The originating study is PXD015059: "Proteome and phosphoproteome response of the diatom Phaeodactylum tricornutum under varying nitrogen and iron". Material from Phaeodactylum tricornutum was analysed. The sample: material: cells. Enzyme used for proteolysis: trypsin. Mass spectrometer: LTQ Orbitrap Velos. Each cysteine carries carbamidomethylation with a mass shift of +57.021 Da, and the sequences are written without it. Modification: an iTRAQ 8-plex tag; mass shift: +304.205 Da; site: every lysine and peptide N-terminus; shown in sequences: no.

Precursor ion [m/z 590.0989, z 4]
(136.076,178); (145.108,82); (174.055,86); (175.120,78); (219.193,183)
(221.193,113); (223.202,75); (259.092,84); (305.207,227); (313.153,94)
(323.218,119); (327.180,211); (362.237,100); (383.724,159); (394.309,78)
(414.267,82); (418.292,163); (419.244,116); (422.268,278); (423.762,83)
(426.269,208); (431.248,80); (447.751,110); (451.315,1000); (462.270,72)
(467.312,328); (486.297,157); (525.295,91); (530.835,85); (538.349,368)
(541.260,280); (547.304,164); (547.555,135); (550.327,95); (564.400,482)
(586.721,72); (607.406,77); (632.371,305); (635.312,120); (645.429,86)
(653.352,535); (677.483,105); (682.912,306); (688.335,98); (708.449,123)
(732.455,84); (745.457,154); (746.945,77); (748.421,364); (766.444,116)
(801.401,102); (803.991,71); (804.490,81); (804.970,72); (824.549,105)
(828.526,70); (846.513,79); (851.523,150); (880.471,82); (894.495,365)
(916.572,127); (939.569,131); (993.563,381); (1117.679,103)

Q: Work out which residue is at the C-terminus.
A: K, lysine.

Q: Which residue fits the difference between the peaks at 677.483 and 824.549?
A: Gap 147.066: phenylalanine (F), residue mass 147.068.

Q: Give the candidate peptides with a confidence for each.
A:
1. GYQIAGVPTNIDFLIK: 0.99

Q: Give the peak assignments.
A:
136.076 → Imm-Y
362.237 → b1
451.315 → y1
525.295 → b2
541.260 → int(PTNID)
564.400 → y2
653.352 → b3
677.483 → y3
682.912 → y9++
748.421 → b4-H2O
766.444 → b4
824.549 → y4
894.495 → b6
939.569 → y5
993.563 → b7

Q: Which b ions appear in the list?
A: b1, b2, b3, b4, b6 and b7.

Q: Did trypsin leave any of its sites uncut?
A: It has none.